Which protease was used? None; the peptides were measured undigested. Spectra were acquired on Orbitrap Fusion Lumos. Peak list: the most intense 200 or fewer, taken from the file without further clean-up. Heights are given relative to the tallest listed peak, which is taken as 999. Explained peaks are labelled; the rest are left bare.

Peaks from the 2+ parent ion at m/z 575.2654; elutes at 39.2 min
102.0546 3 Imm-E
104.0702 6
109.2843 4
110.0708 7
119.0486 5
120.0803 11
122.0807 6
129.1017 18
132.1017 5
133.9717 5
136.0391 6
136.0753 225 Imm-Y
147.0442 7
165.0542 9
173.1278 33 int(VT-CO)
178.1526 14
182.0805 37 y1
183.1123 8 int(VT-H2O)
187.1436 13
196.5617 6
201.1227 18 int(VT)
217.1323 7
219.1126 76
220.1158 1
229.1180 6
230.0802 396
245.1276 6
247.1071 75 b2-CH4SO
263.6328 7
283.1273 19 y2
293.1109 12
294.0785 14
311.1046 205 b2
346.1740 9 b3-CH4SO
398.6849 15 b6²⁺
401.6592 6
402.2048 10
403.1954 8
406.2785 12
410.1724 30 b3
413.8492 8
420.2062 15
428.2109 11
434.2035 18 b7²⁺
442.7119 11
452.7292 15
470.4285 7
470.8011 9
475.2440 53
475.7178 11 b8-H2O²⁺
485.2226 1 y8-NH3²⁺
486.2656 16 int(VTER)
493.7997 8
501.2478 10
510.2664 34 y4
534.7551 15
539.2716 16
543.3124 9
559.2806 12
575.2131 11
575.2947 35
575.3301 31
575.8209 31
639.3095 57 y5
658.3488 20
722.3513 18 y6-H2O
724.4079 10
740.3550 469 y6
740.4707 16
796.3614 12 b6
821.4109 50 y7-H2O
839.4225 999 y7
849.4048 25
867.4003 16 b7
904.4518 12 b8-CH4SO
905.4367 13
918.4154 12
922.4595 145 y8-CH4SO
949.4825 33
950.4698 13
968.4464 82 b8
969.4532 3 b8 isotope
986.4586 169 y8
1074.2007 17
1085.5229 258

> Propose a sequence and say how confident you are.
  YM[Oxidation]VTERATY - confident

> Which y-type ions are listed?
y1, y2, y4, y5, y6, y7 and y8.

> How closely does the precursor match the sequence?
Taking 575.2659 as the calculated m/z, the error equals -0.8 ppm.